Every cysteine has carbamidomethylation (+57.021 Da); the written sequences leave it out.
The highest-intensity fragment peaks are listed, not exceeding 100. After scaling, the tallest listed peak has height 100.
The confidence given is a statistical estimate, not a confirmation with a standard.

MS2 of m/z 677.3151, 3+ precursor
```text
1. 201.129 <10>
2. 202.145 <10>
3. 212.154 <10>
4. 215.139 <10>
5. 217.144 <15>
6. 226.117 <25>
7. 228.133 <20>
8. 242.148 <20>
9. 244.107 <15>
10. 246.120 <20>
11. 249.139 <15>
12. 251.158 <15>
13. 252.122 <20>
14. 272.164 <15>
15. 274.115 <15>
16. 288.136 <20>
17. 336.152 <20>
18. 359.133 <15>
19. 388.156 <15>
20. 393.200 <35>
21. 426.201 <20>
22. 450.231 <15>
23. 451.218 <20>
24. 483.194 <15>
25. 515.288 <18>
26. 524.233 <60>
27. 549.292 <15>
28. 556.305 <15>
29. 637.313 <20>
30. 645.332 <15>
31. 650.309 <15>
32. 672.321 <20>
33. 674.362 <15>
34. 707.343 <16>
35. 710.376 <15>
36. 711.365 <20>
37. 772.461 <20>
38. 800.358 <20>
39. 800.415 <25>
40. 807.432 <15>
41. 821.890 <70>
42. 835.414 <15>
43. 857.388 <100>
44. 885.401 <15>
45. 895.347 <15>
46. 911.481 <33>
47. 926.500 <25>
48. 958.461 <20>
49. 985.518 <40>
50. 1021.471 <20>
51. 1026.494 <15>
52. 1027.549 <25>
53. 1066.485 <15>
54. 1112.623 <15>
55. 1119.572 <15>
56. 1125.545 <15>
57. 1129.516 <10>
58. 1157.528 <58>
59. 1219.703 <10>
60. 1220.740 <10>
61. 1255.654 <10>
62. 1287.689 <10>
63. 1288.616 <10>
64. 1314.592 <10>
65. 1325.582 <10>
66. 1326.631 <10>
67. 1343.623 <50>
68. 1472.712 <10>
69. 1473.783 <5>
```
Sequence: NSWGLEWGDKGYIMMSR 90%
PTMs: none; Elemental formula: C90H132N24O26S2; Error: +2.4 ppm; Bond coverage: 7 of 16; Measured neutral mass: 2028.923 Da; Order not fixed by the main ion series: S2-W3, G4-E6, G8-K10, G11-Y12, M14-R17
Assigned peaks: 857.388 is y7+, 821.890 is y14++, 524.233 is y4+, 1157.528 is y10+, 1343.623 is y11+, 672.321 is y11++, 637.313 is y5+, 958.461 is y16++, 359.133 is WGD internal, 388.156 is b3+

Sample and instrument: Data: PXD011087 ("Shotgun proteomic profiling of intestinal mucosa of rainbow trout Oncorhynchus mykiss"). Sample species: Oncorhynchus mykiss. Sample details: material: posterior intestinal mucosa; treatment: Yersinia ruckeri biotype 1 (CSF007-82) bath exposure; time: 3 days post exposure; extract: FASP tryptic digest. The digesting enzyme was trypsin. The instrument in this experiment was TripleTOF 5600.